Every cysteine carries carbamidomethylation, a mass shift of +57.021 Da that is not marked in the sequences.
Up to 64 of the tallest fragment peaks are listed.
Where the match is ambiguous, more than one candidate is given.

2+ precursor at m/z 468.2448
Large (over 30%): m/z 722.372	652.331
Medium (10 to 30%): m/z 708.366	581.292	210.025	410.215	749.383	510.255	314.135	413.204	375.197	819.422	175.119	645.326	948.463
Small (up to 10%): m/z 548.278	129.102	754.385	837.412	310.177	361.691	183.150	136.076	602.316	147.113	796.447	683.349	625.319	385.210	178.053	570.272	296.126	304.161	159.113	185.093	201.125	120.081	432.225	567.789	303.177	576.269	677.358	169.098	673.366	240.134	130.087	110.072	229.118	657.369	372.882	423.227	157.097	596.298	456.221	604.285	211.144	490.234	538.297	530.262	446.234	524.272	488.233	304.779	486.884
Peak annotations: 147.113 [y(1)]; 423.227 [y(3)]; 510.255 [y(4)]; 581.292 [y(5)]; 652.331 [y(6)]; 749.383 [y(7)]; 375.197 [y(7)^2+]; 129.102 [y(1)-18]; 130.087 [y(1)-17]; 169.098 [b(2)-18]; 159.113 [a(2)]; 240.134 [internal PAA]; 120.081 [imm F]
Likeliest peptide: VSPAASFEK
Probability: 99%
Other contenders: n/a
Modifications: none
Chemical formula: C42H66N10O14
Monoisotopic mass: 934.4760 Da
Explained intensity: 27%
Cleavages seen: 6 of 8
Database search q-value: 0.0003
Precursor neutral mass: 934.475 Da
Residues the ladder does not order: V1-S2, F7-E8
Likely interfering peptide: LPPSEVYK, 2+, precursor 466.76. Ions: 211.144 [b(2)]; 310.177 [y(2)]; 524.272 [b(5)]; 625.319 [y(5)]; 722.372 [y(6)]; 819.422 [y(7)]

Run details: The sample derives from Chlamydomonas reinhardtii. Sample conditions: material: isolated lipid droplets; treatment: nitrogen starvation; genotype: abhd1-2 knockout. The protease here was trypsin. Tandem mass spectra were obtained on Q Exactive HF.